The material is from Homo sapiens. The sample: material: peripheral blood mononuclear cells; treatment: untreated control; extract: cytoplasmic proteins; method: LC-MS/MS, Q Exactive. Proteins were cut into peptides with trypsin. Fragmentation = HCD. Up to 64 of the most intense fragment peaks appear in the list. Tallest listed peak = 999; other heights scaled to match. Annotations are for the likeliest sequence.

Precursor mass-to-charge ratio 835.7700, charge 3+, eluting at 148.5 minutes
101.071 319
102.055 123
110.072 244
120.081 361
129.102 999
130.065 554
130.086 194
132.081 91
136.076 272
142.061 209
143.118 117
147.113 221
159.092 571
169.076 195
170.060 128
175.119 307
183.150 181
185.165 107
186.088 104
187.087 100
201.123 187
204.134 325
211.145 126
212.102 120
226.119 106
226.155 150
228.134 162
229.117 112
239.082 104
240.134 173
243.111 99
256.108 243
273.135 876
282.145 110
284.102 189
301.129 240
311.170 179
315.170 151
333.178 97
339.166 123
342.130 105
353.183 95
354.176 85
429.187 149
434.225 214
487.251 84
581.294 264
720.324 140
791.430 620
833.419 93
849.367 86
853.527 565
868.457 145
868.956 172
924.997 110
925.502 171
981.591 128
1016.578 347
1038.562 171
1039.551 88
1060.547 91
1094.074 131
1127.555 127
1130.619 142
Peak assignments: 147.11 is y1+ | 204.13 is y2+ | 333.18 is y3+ | 434.23 is y4+ | 581.29 is y5+ | 791.43 is y7+ | 1016.58 is y9+ | 1130.62 is y10+ | 868.46 is y16++ | 925.00 is y17++ | 1038.56 is y20++ | 301.13 is b2+ | 429.19 is b3+ | 129.10 is y1-H2O+ | 130.09 is y1-NH3+ | 315.17 is y3-H2O+ | 282.15 is y5-H2O++ | 1094.07 is y21-NH3++ | 284.10 is b2-NH3+ | 273.14 is a2+ | 183.15 is int. PI-CO | 186.09 is int. QG | 201.12 is int. LS | 211.15 is int. PI | 212.10 is int. NP | 226.16 is int. PK | 228.13 is int. GGI | 243.11 is int. QGG | 101.07 is imm Q | 102.06 is imm E | 120.08 is imm F | 159.09 is imm W | 868.96 is y16++ M+1 | 925.50 is y17++ M+1
Proposed sequence: NWQGGILSGGFEKNPKPIFTEGK via the M+1 peak
ID confidence: fairly confident, 90%
Modified residues: none
Elemental formula: C115H174N30O33
Bonds covered: 12 of 22
Organism: Homo sapiens
Precursor neutral mass: 2504.288 Da (M+1 peak)
Order not fixed by the main ion series: N1-W2, G4-I6, S8-K13, P15-K16, P17-I18